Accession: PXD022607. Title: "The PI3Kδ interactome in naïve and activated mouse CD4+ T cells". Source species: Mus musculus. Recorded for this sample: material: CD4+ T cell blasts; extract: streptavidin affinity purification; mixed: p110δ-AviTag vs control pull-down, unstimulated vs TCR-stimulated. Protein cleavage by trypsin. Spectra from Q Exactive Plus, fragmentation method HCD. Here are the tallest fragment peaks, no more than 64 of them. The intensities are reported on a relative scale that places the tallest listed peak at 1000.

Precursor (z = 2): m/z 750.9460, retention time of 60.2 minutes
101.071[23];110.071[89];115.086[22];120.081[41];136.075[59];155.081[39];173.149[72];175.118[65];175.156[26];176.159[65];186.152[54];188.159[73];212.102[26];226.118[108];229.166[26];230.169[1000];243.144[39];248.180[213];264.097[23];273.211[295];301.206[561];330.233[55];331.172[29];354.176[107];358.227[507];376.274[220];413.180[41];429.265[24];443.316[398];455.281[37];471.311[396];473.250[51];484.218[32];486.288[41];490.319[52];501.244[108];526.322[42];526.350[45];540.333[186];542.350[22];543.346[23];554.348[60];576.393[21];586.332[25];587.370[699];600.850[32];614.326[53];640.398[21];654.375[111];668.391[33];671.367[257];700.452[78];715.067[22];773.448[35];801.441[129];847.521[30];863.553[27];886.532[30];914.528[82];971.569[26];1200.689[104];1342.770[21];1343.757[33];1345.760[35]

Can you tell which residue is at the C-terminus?
Residue: lysine (K).

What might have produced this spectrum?
- [TMT6plex]-APGAQFIPNK[TMT6plex] [98%]

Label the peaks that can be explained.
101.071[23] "imm(Q)";110.071[89] "unknown";115.086[22] "unknown";120.081[41] "imm(F)";136.075[59] "unknown";155.081[39] "unknown";173.149[72] "unknown";175.118[65] "unknown";175.156[26] "unknown";176.159[65] "unknown";186.152[54] "unknown";188.159[73] "unknown";212.102[26] "unknown";226.118[108] "int(PGA)";229.166[26] "unknown";230.169[1000] "cleaved tag";243.144[39] "unknown";248.180[213] "unknown";264.097[23] "unknown";273.211[295] "a_1";301.206[561] "b_1";330.233[55] "unknown";331.172[29] "unknown";354.176[107] "int(PGAQ)";358.227[507] "unknown";376.274[220] "y_1";413.180[41] "unknown";429.265[24] "unknown";443.316[398] "unknown";455.281[37] "b_3";471.311[396] "unknown";473.250[51] "unknown";484.218[32] "unknown";486.288[41] "unknown";490.319[52] "y_2";501.244[108] "int(PGAQF)";526.322[42] "b_4";526.350[45] "unknown";540.333[186] "unknown";542.350[22] "unknown";543.346[23] "unknown";554.348[60] "unknown";576.393[21] "unknown";586.332[25] "unknown";587.370[699] "y_3";600.850[32] "y_9++";614.326[53] "int(PGAQFI)";640.398[21] "unknown";654.375[111] "b_5";668.391[33] "unknown";671.367[257] "unknown";700.452[78] "y_4";715.067[22] "unknown";773.448[35] "a_6";801.441[129] "b_6";847.521[30] "y_5";863.553[27] "unknown";886.532[30] "a_7";914.528[82] "b_7";971.569[26] "unknown";1200.689[104] "y_9";1342.770[21] "unknown";1343.757[33] "unknown";1345.760[35] "unknown"